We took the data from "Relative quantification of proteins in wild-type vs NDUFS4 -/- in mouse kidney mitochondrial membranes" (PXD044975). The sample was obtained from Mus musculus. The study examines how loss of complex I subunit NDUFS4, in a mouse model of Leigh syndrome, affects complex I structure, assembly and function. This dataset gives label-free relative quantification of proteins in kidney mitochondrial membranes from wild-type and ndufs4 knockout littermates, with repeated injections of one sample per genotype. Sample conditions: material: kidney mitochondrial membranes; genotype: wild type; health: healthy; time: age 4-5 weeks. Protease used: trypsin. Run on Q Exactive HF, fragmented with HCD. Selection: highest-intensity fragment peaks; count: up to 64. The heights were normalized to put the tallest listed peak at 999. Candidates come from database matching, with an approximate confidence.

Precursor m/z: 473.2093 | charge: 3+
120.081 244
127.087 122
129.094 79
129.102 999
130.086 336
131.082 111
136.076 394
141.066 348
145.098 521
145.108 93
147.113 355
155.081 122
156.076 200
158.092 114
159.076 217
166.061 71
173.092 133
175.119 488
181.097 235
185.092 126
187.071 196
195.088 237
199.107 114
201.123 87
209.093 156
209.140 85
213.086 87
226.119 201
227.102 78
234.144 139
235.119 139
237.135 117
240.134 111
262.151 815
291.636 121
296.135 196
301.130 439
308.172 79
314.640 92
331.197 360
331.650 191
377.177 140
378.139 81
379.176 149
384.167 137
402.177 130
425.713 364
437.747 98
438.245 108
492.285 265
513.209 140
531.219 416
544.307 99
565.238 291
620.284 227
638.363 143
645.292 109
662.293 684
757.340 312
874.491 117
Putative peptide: YHTEPQPGMDSR - firm
Molecular formula: C59H88N18O21S | Calculated mass: 1416.6092 Da | Precursor mass error: -2.2 ppm | Matched intensity: 33% | Cleavages seen: 9 of 11 | From protein: Choline dehydrogenase, mitochondrial (Chdh, Q8BJ64) | Protein's organism: Mus musculus | Observed mass: 1416.606 Da | Specificity: one end was not made by the enzyme | Order taken from the database: Y1-H2, G8-M9
Peak identities: Imm-Y = 136.076, y1-17 = 158.092, y1 = 175.119, y2 = 262.151, b2 = 301.130, b5^2+ = 314.640, y6^2+ = 331.650, y3 = 377.177, b3-18 = 384.167, b3 = 402.177, b4-18 = 513.209, b4 = 531.219, y5 = 565.238, y6 = 662.293